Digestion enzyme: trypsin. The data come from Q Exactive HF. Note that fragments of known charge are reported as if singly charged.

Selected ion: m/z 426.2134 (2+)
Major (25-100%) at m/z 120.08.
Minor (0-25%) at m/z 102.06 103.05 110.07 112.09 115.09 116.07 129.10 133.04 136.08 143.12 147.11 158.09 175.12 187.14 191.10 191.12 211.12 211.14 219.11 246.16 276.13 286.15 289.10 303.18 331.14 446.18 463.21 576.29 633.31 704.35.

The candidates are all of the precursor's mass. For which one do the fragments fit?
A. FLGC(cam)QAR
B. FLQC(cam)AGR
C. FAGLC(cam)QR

Answer: C, FAGLC(cam)QR.

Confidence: 0.99
Peaks accounted for: 120.08 = imm. F, 191.12 = a2, 633.31 = y5, 704.35 = y6, 175.12 = y1, 219.11 = b2, 463.21 = y3, 133.04 = imm. C(cam), 576.29 = y4, 276.13 = b3, 112.09 = imm. R-NH3, 158.09 = y1-NH3, 303.18 = y2, 446.18 = y3-NH3, 286.15 = y2-NH3, 289.10 = int C(cam)Q